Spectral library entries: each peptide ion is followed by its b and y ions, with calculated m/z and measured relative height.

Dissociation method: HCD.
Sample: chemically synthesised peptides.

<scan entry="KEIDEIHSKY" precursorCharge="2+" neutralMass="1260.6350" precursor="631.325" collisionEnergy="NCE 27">
<Mz>182.08 258.14 310.18 371.23 397.21 433.22 446.21 476.74 486.26 534.27 540.79 615.30 647.35 728.38 776.39 865.44 891.42 952.47 1004.50 1133.55</Mz>
<int>459 55 173 89 189 34 30 93 130 233 999 65 75 100 126 224 282 248 296 257</int>
<label>"y1" "b2" "y2" "b3" "y3" "b7^2" "y7^2" "b8^2" "b4" "y4" "b9^2" "b5" "y5" "b6" "y6" "b7" "y7" "b8" "y8" "y9"</label>
</scan>

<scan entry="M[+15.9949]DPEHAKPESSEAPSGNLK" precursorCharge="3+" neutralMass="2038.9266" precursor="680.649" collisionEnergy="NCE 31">
<Mz>147.11 260.20 263.07 308.18 343.70 360.12 374.24 413.18 431.26 461.71 489.16 518.29 526.23 569.75 608.30 613.26 615.35 626.22 672.34 677.78 686.38 697.26 707.86 713.30 776.39 805.34 815.43 825.36 833.85 840.91 889.44 890.88 902.46 946.95 947.42 989.49 1051.45 1118.53 1215.59 1343.68 1354.56 1414.72 1425.60</Mz>
<int>127 77 355 209 29 35 25 18 49 25 35 115 111 49 290 47 999 94 88 127 417 127 101 250 271 16 153 171 57 77 585 146 199 70 83 262 33 62 318 34 23 20 38</int>
<label>"y1" "y2" "b2" "y6^2" "y7^2" "b3" "y3" "b7^2" "y4" "b8^2" "b4" "y5" "b9^2" "b10^2" "y12^2" "b11^2" "y6" "b5" "y13^2" "b12^2" "y7" "b6" "y14^2" "b13^2" "y15^2" "b15^2" "y8" "b7" "b16^2" "y16^2" "y17^2" "b17^2" "y9" "y18^2" "b18^2" "y10" "b9" "y11" "y12" "y13" "b12" "y14" "b13"</label>
</scan>

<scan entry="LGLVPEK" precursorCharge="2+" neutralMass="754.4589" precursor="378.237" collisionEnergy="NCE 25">
<Mz>147.11 171.11 236.64 276.16 284.20 293.18 321.69 373.21 383.27 472.28 480.32 585.36 609.36 642.38</Mz>
<int>58 171 2 27 145 9 1 999 18 225 2 184 2 900</int>
<label>"y1" "b2" "y4^2" "y2" "b3" "y5^2" "y6^2" "y3" "b4" "y4" "b5" "y5" "b6" "y6"</label>
</scan>

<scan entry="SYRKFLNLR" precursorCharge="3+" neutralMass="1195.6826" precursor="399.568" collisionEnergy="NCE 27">
<Mz>175.12 201.63 204.11 251.10 258.17 268.15 288.20 331.70 341.69 395.75 398.23 402.25 407.20 455.25 473.80 511.79 515.33 535.30 555.33 662.40 682.37 790.49 795.45 909.49</Mz>
<int>142 7 4 24 27 25 215 35 358 34 195 999 55 22 303 18 626 290 326 119 113 11 20 6</int>
<label>"y1" "y3^2" "b3^2" "b2" "y4^2" "b4^2" "y2" "y5^2" "b5^2" "y6^2" "b6^2" "y3" "b3" "b7^2" "y7^2" "b8^2" "y4" "b4" "y8^2" "y5" "b5" "y6" "b6" "b7"</label>
</scan>

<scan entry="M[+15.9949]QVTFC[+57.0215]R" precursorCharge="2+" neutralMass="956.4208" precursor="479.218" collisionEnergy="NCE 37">
<Mz>175.12 276.10 292.14 335.15 375.17 482.22 583.27 682.33</Mz>
<int>245 160 17 216 75 377 999 665</int>
<label>"y1" "b2" "y4^2" "y2" "b3" "y3" "y4" "y5"</label>
</scan>

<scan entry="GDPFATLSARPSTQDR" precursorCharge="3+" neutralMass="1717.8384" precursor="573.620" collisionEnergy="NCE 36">
<Mz>173.06 175.12 270.11 290.15 352.17 465.74 488.21 509.26 519.25 557.29 565.80 616.32 651.84 703.34 725.38 773.90 1113.57</Mz>
<int>27 203 27 6 8 27 9 90 8 9 136 350 999 210 776 213 22</int>
<label>"b2" "y1" "b3" "y2" "y6^2" "y8^2" "b5" "y9^2" "y4" "b11^2" "y10^2" "y11^2" "y12^2" "y6" "y13^2" "y14^2" "b11"</label>
</scan>

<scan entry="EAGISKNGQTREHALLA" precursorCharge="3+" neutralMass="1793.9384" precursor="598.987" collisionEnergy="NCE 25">
<Mz>201.09 203.14 258.11 316.22 371.19 387.26 669.37 704.85 712.88 740.37 796.91 833.46</Mz>
<int>461 994 126 76 90 34 94 235 212 621 999 54</int>
<label>"b2" "y2" "b3" "y3" "b4" "y4" "y12^2" "b13^2" "y13^2" "b14^2" "b15^2" "y16^2"</label>
</scan>

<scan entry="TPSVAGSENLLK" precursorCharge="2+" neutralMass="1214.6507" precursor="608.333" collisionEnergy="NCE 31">
<Mz>147.11 199.11 260.20 286.14 385.21 456.25 487.32 557.81 760.42 831.46 843.38 930.53 1017.56</Mz>
<int>435 616 121 275 153 144 64 540 562 999 96 199 503</int>
<label>"y1" "b2" "y2" "b3" "b4" "b5" "y4" "y11^2" "y7" "y8" "b9" "y9" "y10"</label>
</scan>

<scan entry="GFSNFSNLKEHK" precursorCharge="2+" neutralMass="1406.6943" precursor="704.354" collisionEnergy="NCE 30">
<Mz>147.11 205.10 284.17 292.13 406.17 413.21 501.77 541.31 553.24 558.79 602.31 631.30 768.44 855.47 1002.54 1116.58 1124.54 1203.61</Mz>
<int>999 409 377 85 89 257 72 159 61 159 712 158 96 624 348 180 66 274</int>
<label>"y1" "b2" "y2" "b3" "b4" "y3" "y8^2" "y4" "b5" "y9^2" "y10^2" "b11^2" "y6" "y7" "y8" "y9" "b10" "y10"</label>
</scan>

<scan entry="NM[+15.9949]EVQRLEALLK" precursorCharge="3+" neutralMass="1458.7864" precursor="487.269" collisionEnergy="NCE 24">
<Mz>147.11 260.20 262.09 387.68 391.13 421.78 444.32 485.81 490.20 508.75 535.34 544.26 573.36 599.86 673.38 686.44 1087.52 1200.60</Mz>
<int>102 35 188 12 42 152 62 254 29 18 705 64 55 999 215 18 12 13</int>
<label>"y1" "y2" "b2" "b6^2" "b3" "y7^2" "y4" "y8^2" "b4" "b8^2" "y9^2" "b9^2" "y5" "y10^2" "y11^2" "y6" "b9" "b10"</label>
</scan>

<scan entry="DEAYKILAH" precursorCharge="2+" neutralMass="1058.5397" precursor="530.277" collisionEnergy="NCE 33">
<Mz>156.08 227.11 245.08 291.19 316.11 340.20 372.72 408.24 453.28 472.76 479.18 581.38 720.36 744.44 815.48 833.44 904.48</Mz>
<int>999 245 537 47 327 165 49 165 183 56 56 275 119 205 224 73 99</int>
<label>"y1" "y2" "b2" "y5^2" "b3" "y3" "y6^2" "y7^2" "y4" "y8^2" "b4" "y5" "b6" "y6" "y7" "b7" "b8"</label>
</scan>

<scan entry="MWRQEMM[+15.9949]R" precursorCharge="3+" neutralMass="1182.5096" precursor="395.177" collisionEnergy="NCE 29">
<Mz>175.12 318.13 322.15 433.70 453.19 474.23 526.74 582.24 602.29 710.30 731.33</Mz>
<int>222 16 53 335 86 54 999 34 13 46 93</int>
<label>"y1" "b2" "y2" "y6^2" "y3" "b3" "y7^2" "y4" "b4" "y5" "b5"</label>
</scan>

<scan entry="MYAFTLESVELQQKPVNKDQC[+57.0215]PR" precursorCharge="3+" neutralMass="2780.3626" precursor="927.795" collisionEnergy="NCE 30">
<Mz>272.17 295.11 366.15 432.20 557.28 560.26 614.26 621.32 675.29 685.35 749.38 803.38 805.93 870.45 917.43 919.98 963.50 1028.02 1084.56 1113.55 1135.08 1208.62 1241.64 1244.14 1369.70 1497.76 1610.84</Mz>
<int>98 782 850 81 79 495 54 102 86 57 146 77 173 107 133 221 371 550 384 999 536 214 132 234 137 69 49</int>
<label>"y2" "b2" "b3" "y3" "y9^2" "y4" "b5" "y10^2" "y5" "y11^2" "y12^2" "y6" "y13^2" "y14^2" "y7" "y15^2" "y16^2" "y17^2" "y18^2" "y9" "y19^2" "y20^2" "y10" "y21^2" "y11" "y12" "y13"</label>
</scan>